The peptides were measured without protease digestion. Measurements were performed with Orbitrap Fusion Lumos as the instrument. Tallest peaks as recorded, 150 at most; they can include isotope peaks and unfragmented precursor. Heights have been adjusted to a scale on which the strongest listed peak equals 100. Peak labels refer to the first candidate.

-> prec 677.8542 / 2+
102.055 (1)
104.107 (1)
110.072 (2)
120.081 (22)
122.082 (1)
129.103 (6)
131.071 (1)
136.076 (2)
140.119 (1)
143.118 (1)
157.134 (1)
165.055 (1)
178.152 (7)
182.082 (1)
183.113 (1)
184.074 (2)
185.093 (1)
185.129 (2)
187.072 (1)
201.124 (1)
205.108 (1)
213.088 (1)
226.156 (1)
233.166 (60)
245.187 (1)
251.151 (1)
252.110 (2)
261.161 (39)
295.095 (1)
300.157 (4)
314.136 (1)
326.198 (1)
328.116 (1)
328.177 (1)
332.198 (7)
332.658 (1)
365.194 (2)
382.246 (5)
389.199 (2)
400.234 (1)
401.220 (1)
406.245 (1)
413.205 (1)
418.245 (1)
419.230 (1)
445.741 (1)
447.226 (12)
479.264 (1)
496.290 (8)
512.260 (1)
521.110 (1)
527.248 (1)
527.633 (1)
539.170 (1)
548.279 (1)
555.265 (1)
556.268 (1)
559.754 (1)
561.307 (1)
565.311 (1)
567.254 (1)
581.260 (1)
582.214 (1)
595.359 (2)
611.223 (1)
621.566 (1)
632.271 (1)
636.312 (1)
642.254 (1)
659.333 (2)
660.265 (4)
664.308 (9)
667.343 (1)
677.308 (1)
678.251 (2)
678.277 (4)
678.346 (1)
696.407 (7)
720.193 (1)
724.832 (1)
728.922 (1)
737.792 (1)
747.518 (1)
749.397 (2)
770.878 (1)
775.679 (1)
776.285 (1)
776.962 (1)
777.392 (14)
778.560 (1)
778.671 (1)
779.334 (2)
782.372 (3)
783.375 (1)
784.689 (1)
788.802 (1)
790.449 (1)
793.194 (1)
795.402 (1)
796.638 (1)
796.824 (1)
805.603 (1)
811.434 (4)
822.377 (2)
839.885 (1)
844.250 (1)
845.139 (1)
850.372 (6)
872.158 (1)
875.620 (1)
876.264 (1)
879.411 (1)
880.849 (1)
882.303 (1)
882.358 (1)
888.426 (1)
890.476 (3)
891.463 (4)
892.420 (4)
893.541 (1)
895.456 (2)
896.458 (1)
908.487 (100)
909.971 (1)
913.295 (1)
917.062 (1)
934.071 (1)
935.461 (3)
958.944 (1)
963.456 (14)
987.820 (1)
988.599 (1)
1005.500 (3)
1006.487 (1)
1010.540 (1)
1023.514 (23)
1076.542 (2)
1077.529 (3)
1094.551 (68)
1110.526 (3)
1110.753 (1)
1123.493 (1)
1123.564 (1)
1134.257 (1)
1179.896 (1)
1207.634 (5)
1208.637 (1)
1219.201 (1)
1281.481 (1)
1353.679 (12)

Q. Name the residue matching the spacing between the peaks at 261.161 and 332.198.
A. Taking the difference yields 71.037, in agreement with alanine (A), residue mass 71.037.

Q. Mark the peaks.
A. 245.187 (y2 +LL); 382.246 (y3 +H); 496.290 (y4 +N); 595.359 (y5 +V); 696.407 (y6 +T); 811.434 (y7 +D); 908.487 (y8 +P); 1023.514 (y9 +D); 512.260 (y9++); 1094.551 (y10 +A); 1207.634 (y11 +L); 261.161 (b2 +FL); 332.198 (b3 +A); 447.226 (b4 +D); 1110.526 (b10); 479.264 (y4-NH3); 890.476 (y8-H2O); 891.463 (y8-NH3); 445.741 (y8-H2O++); 1005.500 (y9-H2O); 1006.487 (y9-NH3); 1076.542 (y10-H2O); 1077.529 (y10-NH3); 233.166 (a2); 419.230 (a4); 157.134 (int(LA-CO)); 183.113 (int(TV-H2O)); 185.093 (int(DP-CO)); 185.129 (int(LA)); 187.072 (int(AD)); 201.124 (int(TV)); 213.088 (int(DP)); 251.151 (int(HL)); 252.110 (int(NH)); 300.157 (int(LAD)); 314.136 (int(PDT)); 328.116 (int(DPD)); 365.194 (int(NHL)); 413.205 (int(PDTV)); 527.248 (int(PDTVN)); 664.308 (int(PDTVNH)); 110.072 (imm. H); 120.081 (imm. F); 1208.637 (y11 iso1)

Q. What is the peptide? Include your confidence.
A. FLADPDTVNHLL (99%)

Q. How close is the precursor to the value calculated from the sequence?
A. The error is +0.7 ppm, given a calculated m/z of 677.8537.

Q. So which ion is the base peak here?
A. m/z 908.487 is labelled y8, which refers to the last 8 residues (PDTVNHLL), charge 1+.

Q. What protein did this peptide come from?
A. Sorting nexin-14 (SNX14, Q9Y5W7), residues 285 to 296.

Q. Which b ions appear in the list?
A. b2, b3, b4 and b10.